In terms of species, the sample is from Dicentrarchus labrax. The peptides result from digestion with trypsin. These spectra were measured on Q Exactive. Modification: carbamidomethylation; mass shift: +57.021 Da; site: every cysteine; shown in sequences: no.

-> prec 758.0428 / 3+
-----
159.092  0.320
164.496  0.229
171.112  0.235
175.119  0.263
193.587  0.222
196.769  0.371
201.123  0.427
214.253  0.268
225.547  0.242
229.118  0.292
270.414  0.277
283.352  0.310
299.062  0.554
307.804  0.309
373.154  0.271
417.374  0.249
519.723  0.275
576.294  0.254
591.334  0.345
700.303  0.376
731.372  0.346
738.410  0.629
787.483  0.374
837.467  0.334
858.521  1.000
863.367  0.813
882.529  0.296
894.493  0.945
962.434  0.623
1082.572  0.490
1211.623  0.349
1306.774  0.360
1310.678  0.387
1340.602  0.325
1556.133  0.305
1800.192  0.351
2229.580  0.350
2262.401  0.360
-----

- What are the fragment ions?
  immonium W 159.092; b(3) 373.154; y(5) 591.334; b(7) 700.303; y(6) 738.410; y(7) 837.467; b(8) 863.367; y(8) 894.493; b(9) 962.434; y(10) 1082.572; y(11) 1211.623; y(12) 1310.678

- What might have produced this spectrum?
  {"WGEAGAQYVVESTGVFTTIEK": "near certain, 99%"}

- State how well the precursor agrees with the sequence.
  We calculate m/z 758.0426, so the error is +0.3 ppm.